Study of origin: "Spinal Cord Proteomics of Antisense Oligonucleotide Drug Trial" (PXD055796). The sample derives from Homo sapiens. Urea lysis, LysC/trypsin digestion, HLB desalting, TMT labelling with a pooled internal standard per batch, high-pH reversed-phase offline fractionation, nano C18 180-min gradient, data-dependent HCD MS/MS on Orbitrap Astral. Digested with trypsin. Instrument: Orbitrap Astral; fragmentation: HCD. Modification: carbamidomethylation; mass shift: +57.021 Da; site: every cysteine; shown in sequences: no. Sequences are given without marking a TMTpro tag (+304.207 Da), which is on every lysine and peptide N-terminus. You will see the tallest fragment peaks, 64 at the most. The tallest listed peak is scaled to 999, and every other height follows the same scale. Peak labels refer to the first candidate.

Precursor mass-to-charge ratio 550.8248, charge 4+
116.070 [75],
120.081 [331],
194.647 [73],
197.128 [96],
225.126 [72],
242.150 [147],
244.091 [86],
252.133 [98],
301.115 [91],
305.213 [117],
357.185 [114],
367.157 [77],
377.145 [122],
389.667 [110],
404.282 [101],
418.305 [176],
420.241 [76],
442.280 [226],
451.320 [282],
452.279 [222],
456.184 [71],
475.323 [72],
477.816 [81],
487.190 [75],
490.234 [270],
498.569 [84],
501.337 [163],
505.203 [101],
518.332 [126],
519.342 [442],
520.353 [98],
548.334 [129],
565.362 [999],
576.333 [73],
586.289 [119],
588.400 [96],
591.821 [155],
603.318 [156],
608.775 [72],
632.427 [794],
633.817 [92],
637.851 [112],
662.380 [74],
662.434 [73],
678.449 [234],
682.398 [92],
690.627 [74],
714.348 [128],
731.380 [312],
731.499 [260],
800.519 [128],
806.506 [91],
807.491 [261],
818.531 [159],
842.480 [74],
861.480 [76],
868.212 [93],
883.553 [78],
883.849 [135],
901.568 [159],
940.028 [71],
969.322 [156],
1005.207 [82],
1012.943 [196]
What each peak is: y1 (451.320); y2 (565.362); y3 (678.449); y4 (806.506); y8²⁺ (591.821); b1 (418.305); b2 (519.342); b3 (632.427); b4 (731.499); b5 (818.531); y2-NH3 (548.334); b2-H2O (501.337); b5-H2O (800.519); b6-H2O (901.568); internal QI (242.150); internal DQ (244.091); internal GDQ (301.115); internal GFGD (377.145); imm F (120.081); whole tag (305.213)
Hits:
1. LTIVSTVGFGDQINK (confidence 0.99)
Mods: only the fixed ones
Matched intensity: 50%
Bonds covered: 10 of 14
Source protein: Septin-6 (SEPTIN6, Q14141)
Neutral mass: 2199.270 Da